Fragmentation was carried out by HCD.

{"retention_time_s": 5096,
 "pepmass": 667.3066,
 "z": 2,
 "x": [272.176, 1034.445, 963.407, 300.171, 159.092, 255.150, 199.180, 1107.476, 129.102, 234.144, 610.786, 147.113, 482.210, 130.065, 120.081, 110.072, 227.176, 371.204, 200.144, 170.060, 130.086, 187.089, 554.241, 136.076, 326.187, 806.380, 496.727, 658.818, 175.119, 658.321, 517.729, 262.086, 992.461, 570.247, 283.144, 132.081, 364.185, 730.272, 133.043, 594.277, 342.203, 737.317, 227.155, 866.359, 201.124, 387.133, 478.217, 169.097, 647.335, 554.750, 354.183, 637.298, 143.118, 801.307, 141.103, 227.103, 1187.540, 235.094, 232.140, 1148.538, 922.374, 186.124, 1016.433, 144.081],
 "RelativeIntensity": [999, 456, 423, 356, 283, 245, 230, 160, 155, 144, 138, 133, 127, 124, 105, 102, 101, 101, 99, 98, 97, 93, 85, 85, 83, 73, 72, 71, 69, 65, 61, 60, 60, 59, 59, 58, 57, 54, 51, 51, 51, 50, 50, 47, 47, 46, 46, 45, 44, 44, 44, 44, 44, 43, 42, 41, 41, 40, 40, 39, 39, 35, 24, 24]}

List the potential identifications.
WIAPEC[Carbamidomethyl]VEDSK (99%)

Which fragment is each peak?
y1-H2O (129.102); y1-NH3 (130.086); imm. C(cam) (133.043); internal AP-CO (141.103); y1 (147.113); imm. W (159.092); internal AP (169.097); internal PE (227.103); y2 (234.144); a2 (272.176); b2 (300.171); b3 (371.204); internal PEC[Carbamidomethyl] (387.133); y4 (478.217); y8²⁺ (482.210); y9²⁺ (517.729); internal PEC[Carbamidomethyl]VED (730.272); y6 (737.317); y7 (866.359); y8 (963.407); y9-H2O (1016.433); y9 (1034.445)

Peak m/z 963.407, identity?
Identity of m/z 963.407: y8 - the last 8 residues (PECVEDSK), charge 1+.

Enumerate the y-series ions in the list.
y1, y2, y4, y6, y7, y8 and y9.

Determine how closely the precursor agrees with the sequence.
The deviation from the calculated m/z of 667.3083 is -2.5 ppm.

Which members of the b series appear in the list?
b2 and b3.